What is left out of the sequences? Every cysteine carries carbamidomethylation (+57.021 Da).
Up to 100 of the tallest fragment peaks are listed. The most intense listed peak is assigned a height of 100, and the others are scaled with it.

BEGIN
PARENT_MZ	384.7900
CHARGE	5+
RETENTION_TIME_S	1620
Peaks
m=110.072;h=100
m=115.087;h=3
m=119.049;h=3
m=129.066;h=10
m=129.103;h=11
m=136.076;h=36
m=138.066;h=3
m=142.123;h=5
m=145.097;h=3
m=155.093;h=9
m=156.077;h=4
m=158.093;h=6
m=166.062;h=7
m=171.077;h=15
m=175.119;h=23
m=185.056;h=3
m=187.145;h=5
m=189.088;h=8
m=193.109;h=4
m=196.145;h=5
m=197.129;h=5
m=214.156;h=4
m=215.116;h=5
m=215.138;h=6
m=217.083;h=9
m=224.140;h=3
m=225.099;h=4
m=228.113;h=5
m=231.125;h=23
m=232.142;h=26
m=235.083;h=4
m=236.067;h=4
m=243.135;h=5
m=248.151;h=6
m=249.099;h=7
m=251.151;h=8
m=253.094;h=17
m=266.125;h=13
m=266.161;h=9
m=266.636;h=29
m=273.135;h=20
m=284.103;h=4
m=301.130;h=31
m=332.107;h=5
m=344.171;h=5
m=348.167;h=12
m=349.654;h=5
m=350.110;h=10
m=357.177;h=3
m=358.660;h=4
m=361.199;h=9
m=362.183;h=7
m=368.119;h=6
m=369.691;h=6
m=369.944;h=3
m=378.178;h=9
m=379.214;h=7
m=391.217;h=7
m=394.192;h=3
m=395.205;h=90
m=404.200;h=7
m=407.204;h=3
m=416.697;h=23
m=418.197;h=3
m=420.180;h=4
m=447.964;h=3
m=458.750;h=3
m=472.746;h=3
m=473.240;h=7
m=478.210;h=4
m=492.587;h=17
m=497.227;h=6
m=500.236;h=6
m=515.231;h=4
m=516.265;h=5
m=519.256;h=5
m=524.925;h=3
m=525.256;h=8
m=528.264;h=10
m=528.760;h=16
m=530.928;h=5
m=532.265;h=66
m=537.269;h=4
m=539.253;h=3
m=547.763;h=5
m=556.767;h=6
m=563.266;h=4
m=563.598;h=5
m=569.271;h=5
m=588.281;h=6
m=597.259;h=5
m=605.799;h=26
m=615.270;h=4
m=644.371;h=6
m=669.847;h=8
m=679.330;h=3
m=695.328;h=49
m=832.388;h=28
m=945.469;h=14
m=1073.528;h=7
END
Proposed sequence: ITDDHKHQIHYHYGR
Confidence: almost certain
Modifications: none
Elemental formula: C85H122N28O24
Precursor mass error: -2.6 ppm
Share of listed intensity explained: 70%
Backbone bonds with an ion: 13 of 14
Protein's organism: Homo sapiens
Measured neutral mass: 1918.914 Da
Stretches of unproven order: I1-T2
Assigned peaks: 110.072 [imm. H]; 136.076 [imm. Y]; 158.093 [y1-NH3]; 175.119 [y1]; 187.145 [a2]; 189.088 [int. TD-CO]; 197.129 [b2-H2O]; 215.116 [y2-NH3]; 215.138 [b2]; 217.083 [int. TD]; 225.099 [int. DH-CO]; 232.142 [y2]; 251.151 [int. IH]; 253.094 [int. DH]; 266.125 [int. HQ]; 266.161 [int. HK]; 266.636 [y4++]; 273.135 [int. HY-CO]; 301.130 [int. HY]; 332.107 [int. TDD]; 348.167 [y5++]; 368.119 [int. DDH]; 378.178 [y3-NH3]; 395.205 [y3]; 404.200 [y9+++]; 416.697 [y6++]; 473.240 [y7++]; 492.587 [y11+++]; 528.760 [y8-NH3++]; 530.928 [y12+++]; 532.265 [y4]; 537.269 [y8++]; 563.598 [b13+++]; 569.271 [y13+++]; 605.799 [y9++]; 669.847 [y10++]; 695.328 [y5]; 832.388 [y6]; 945.469 [y7]; 1073.528 [y8]

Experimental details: Sample origin: Homo sapiens. Fragmentation was carried out by HCD.